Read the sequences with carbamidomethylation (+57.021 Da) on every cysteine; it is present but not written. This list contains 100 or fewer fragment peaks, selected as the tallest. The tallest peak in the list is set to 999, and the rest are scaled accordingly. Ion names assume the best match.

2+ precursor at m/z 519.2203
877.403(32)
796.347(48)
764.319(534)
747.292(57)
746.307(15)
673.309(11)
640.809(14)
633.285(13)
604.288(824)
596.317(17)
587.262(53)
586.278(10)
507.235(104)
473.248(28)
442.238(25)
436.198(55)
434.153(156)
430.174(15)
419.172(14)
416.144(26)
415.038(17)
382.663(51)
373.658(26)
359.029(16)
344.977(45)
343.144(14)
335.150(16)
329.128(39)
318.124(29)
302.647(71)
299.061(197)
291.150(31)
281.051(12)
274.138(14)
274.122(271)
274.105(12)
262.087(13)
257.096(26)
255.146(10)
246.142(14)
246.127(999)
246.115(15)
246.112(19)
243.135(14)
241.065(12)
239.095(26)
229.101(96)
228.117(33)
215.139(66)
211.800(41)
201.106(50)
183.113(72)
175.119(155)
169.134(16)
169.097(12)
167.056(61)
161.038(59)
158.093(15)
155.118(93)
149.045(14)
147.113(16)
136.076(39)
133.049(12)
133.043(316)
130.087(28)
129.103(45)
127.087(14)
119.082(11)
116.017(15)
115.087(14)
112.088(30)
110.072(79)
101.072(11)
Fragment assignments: Imm-R-NH3 112.088, a1 133.043, y1-NH3 158.093, internal-PA 169.097, y1 175.119, a2 246.127, internal-TC 262.087, b2 274.122, y5(2+) 302.647, y2-NH3 318.124, internal-CPA 329.128, y2 335.150, y6-H2O(2+) 373.658, y6(2+) 382.663, b3-H2O 416.144, y3-NH3 419.172, internal-CPAT 430.174, b3 434.153, y3 436.198, y4 507.235, y5-H2O 586.278, y5-NH3 587.262, y5 604.288, y6-H2O 746.307, y6-NH3 747.292, y6 764.319, y7 877.403
Call: CLCPATCR
Confidence in the match: 99%
Mods: only the fixed ones; Matched intensity: 72%; Cleavages seen: 7 of 7; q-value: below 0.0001; Protein's organism: Homo sapiens; Observed mass: 1036.426 Da; Peptide ends: one end was not made by the enzyme; Residues whose order the peaks leave open: none

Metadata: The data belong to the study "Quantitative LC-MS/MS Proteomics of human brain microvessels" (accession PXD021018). Species: Homo sapiens. Recorded for this sample: material: brain microvessels; extract: tryptic peptides (FASP). The peptides come from proteins digested with trypsin. How were the spectra acquired? On Q Exactive HF, using HCD.